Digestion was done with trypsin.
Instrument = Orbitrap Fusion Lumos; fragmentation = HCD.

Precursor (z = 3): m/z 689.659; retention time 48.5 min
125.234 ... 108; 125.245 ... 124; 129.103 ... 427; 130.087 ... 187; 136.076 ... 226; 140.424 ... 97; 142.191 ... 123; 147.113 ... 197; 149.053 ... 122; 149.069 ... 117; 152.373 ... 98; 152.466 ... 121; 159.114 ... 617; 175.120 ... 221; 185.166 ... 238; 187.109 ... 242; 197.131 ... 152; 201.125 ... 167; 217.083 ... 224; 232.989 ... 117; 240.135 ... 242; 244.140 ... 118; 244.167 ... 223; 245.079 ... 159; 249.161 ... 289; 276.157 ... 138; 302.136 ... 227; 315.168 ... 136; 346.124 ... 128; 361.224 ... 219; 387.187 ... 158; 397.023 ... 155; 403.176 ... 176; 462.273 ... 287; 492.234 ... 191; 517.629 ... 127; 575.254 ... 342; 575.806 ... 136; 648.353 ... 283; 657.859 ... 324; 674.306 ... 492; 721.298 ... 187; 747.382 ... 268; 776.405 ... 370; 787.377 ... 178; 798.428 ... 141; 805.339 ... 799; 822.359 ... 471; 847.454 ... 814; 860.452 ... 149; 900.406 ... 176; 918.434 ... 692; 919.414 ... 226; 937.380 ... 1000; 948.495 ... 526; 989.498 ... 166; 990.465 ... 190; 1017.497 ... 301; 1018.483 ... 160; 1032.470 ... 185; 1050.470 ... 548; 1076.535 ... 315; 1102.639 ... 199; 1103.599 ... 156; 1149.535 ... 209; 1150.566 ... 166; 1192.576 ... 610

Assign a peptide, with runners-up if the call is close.
  TEKGEEMIVIDTNDSEEK [0.99]

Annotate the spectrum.
147.113 y1+, 276.157 y2+, 492.234 y4+, 721.298 y6+, 822.359 y7+, 937.380 y8+, 1050.470 y9+, 1149.535 y10+, 674.306 b6+, 805.339 b7+, 403.176 b7++, 918.434 b8+, 1017.497 b9+, 129.103 y1-H2O+, 130.087 y1-NH3+, 387.187 y3-H2O+, 1032.470 y9-H2O+, 900.406 b8-H2O+, 989.498 a9+, 315.168 internal-EKG
Likely interfering peptide: SVDETAQWTVSR, charge 2, m/z 689.84; its peaks: 175.120 y1+, 187.109 b2+, 302.136 b3+, 361.224 y3+, 462.273 y4+, 648.353 y5+, 776.405 y6+, 948.495 y8+, 1192.576 y10+